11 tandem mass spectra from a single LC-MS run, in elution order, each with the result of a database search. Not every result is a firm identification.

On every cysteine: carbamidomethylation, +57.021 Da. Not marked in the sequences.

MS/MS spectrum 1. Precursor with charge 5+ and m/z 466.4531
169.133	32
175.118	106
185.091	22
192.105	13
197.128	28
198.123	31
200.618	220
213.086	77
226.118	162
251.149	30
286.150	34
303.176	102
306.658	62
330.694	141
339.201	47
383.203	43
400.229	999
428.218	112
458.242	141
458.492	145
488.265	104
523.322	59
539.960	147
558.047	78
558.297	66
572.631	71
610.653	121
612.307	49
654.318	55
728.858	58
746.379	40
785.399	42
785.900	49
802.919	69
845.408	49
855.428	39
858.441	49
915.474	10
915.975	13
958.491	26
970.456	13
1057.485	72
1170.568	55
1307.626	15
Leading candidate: VPQLAIHLSDDRKGVSPDPQR, highly likely
Chemical formula: C100H166N32O32
Precursor neutral mass: 2327.229 Da
Assigned peaks: y1 175.118, y2 303.176, y3 400.229, y3++ 200.618, y5 612.307, y5++ 306.658, y8 855.428, y8++ 428.218, y13++ 728.858, y14++ 785.399, b2 197.128, y2-NH3 286.150, y3-NH3 383.203, y3-NH3++ 192.105, y15-NH3++ 845.408, a2 169.133, internal-SP 185.091, internal-PQ-CO 198.123, internal-PD 213.086, internal-PQ 226.118, internal-IH 251.149, internal-PQL 339.201, internal-PQLAI 523.322, y14++ isotope 785.900

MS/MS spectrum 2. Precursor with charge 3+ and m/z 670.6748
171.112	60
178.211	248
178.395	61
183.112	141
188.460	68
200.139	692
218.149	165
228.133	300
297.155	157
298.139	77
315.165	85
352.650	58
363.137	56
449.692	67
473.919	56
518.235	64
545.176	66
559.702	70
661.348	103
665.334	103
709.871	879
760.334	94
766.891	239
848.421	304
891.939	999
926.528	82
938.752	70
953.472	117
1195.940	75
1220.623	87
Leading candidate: NLSYNPTGSGAGREQFIAK, highly likely
Chemical formula: C87H136N26O29
Precursor neutral mass: 2009.003 Da
Assigned peaks: y2 218.149, y12 1220.623, y13++ 661.348, y14++ 709.871, y15++ 766.891, y16++ 848.421, y17++ 891.939, b2 228.133, b3 315.165, b3-H2O 297.155, b3-NH3 298.139, a2 200.139

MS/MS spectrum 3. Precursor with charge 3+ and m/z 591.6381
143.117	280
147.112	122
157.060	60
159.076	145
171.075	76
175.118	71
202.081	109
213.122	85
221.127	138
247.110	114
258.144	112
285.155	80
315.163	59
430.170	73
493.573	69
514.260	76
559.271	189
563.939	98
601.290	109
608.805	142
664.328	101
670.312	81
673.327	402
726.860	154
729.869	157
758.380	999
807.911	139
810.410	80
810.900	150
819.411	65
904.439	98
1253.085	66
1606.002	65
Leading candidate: SAVGIEVPNTDREMVR, highly likely
Chemical formula: C73H125N23O26S
Precursor neutral mass: 1771.892 Da
Assigned peaks: y1 175.118, y9++ 559.271, y10++ 608.805, y11++ 673.327, y12++ 729.869, y13++ 758.380, y14++ 807.911, b2 159.076, b3 258.144, b4 315.163

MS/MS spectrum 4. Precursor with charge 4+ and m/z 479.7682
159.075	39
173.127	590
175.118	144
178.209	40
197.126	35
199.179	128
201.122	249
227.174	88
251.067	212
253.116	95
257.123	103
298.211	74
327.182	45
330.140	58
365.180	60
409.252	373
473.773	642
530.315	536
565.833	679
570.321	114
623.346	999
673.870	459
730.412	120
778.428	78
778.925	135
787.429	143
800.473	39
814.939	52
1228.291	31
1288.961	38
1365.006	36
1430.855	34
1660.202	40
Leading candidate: TVAANLTDALEGSTLKRR, almost certain
Chemical formula: C80H142N26O28
Precursor neutral mass: 1915.044 Da
Assigned peaks: y1 175.118, y7++ 409.252, y8++ 473.773, y9++ 530.315, y10++ 565.833, y11++ 623.346, y12++ 673.870, y13++ 730.412, y14++ 787.429, b2 201.122, b6 570.321, y7-NH3 800.473, y14-H2O++ 778.428, y14-NH3++ 778.925, a2 173.127, internal-AAN 257.123

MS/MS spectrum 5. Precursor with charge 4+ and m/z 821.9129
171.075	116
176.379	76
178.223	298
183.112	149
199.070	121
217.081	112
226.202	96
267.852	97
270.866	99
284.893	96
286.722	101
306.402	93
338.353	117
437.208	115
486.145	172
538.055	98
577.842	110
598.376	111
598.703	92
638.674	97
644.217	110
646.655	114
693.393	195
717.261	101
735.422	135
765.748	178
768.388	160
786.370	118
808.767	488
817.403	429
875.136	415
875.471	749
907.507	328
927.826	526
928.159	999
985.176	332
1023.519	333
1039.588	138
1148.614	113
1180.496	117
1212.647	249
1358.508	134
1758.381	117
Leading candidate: ESDGDGTTVESEHKLTEIAMGVRNPVMLIR, about even
Precursor neutral mass: 3283.622 Da
Assigned peaks: y10++ 577.842, y13++ 735.422, y18++ 1039.588, y18+++ 693.393, y23+++ 875.136, y25+++ 927.826, y27+++ 985.176, y28+++ 1023.519, b2 217.081, b2-H2O 199.070, b5-H2O 486.145, b7-H2O 644.217, prec-H2O++++ 817.403, y23+++ isotope 875.471, y25+++ isotope 928.159

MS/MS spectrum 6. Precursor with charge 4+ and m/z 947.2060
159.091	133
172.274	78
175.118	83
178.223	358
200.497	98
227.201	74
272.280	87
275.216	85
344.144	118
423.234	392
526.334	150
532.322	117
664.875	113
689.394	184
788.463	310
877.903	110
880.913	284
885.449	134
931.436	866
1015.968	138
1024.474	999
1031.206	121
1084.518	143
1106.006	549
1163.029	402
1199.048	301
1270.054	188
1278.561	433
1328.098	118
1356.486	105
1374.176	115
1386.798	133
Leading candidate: LKAGGVYVVEDVCANYWTSYRDQPESFIDFTR, highly likely
Chemical formula: C171H249N43O53S
Precursor neutral mass: 3784.795 Da
Assigned peaks: y1 175.118, y3 423.234, y7 885.449, y14++ 880.913, y15++ 931.436, y16++ 1024.474, y17++ 1106.006, y18++ 1163.029, y20++ 1278.561, y21++ 1328.098, b6 526.334, b7 689.394, b8 788.463, y16-NH3++ 1015.968, y20-NH3++ 1270.054, internal-VED 344.144, imm(W) 159.091

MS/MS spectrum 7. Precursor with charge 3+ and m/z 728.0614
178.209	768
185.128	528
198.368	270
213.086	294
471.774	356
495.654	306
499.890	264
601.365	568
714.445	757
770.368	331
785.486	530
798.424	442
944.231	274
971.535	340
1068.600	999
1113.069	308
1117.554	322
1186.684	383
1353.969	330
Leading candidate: LAAIDSNLTSQPDAALVDVLR, highly likely
Chemical formula: C94H160N26O33
Precursor neutral mass: 2181.162 Da
Assigned peaks: y5 601.365, y6 714.445, y7 785.486, y9 971.535, y10 1068.600, b2 185.128, b8 798.424, internal-PD 213.086

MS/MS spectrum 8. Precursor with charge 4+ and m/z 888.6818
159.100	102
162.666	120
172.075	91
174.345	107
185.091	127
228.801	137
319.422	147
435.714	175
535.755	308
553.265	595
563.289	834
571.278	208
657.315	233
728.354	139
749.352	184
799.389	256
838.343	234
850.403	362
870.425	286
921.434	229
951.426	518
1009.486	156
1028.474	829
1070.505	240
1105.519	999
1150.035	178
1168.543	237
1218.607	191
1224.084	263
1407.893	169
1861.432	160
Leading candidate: GHMLFAAAAAEALELPGSSHDWALPSASAEPGSFR, highly likely
Chemical formula: C158H235N43O49S
Precursor neutral mass: 3550.698 Da
Assigned peaks: y5 563.289, y8 850.403, y9 921.434, y11 1105.519, y11++ 553.265, y12 1218.607, y20++ 1028.474, b6 657.315, b7 728.354, b8 799.389, b9 870.425, b9++ 435.714, b11 1070.505, b11++ 535.755, b12++ 571.278, b24++ 1224.084, internal-PS 185.091

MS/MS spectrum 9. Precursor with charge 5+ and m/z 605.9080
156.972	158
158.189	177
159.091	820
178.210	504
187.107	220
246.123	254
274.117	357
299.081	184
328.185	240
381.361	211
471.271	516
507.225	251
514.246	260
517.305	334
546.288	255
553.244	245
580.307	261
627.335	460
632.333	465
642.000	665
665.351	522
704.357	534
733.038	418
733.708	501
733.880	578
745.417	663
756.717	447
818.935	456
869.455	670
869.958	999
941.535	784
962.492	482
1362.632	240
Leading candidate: IDVLDAMASWWTAVHGHGHPVLDAAISR, highly likely
Chemical formula: C136H205N39O38S
Precursor neutral mass: 3024.504 Da
Assigned peaks: y5 517.305, y6 632.333, y7 745.417, y9 941.535, y9++ 471.271, y13++ 665.351, y14++ 733.880, y16++ 818.935, y16+++ 546.288, y17++ 869.455, y18++ 962.492, y18+++ 642.000, y20+++ 733.038, y21+++ 756.717, b3 328.185, b6 627.335, internal-SW-CO 246.123, internal-SW 274.117, imm(W) 159.091, y17++ isotope 869.958

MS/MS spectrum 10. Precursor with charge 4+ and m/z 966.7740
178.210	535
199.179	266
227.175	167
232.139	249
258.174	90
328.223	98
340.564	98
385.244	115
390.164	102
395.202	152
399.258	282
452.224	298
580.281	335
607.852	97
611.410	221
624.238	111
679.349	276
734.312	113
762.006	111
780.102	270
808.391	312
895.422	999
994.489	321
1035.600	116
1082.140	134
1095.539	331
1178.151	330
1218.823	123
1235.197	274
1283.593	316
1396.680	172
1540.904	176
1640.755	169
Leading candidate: LITAIVKPFTLEDVKTGLEQTGILGMTVSEVQGYGR, highly likely
Chemical formula: C173H287N43O54S
Precursor neutral mass: 3863.067 Da
Assigned peaks: y2 232.139, y3 395.202, y4 452.224, y5 580.281, y6 679.349, y7 808.391, y8 895.422, y9 994.489, y10 1095.539, y12 1283.593, y13 1396.680, b2 227.175, b3 328.223, b4 399.258, b6 611.410, b14 1540.904, b22++ 1178.151, a2 199.179, internal-TAIV 385.244

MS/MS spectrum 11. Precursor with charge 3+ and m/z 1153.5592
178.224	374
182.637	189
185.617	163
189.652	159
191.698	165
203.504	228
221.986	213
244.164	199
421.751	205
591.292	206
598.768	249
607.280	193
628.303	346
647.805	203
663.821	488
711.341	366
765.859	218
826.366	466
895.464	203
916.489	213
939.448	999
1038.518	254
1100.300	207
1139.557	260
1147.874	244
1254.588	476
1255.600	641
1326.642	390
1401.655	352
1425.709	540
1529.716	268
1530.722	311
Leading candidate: IGDQTNTHFLQAVLDEFGAFDTVLDDGGHTPK, highly likely
Chemical formula: C153H228N40O52
Precursor neutral mass: 3457.656 Da
Assigned peaks: y2 244.164, y7 711.341, y8 826.366, y9 939.448, y10 1038.518, y11 1139.557, y12 1254.588, y13 1401.655, y15 1529.716, b11 1255.600, b11++ 628.303, b12 1326.642, b12++ 663.821, b13 1425.709, prec-NH3+++ 1147.874, y15 isotope 1530.722

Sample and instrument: Sample source (organism): Mycolicibacterium smegmatis. FLAG pull-downs were used to find interaction partners of the essential transcription factor CarD and of ApeB in Mycobacterium smegmatis. Eluates from CarD-FLAG, ApeB-FLAG and untagged wild-type strains were analysed at exponential and stationary growth phase, one run each. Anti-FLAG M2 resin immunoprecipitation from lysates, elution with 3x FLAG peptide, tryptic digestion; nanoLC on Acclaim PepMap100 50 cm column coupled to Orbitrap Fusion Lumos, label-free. Sample conditions: material: cells; genotype: ApeB-FLAG; treatment: anhydrotetracycline induction; dose: 10 ng/mL anhydrotetracycline; time: stationary phase (24 h); medium: Middlebrook 7H9 with 0.2% glycerol and 0.05% Tween 80; extract: anti-FLAG immunoprecipitation eluate. Protease: trypsin. Peptides were fragmented with HCD and the spectra were recorded on Orbitrap Fusion Lumos.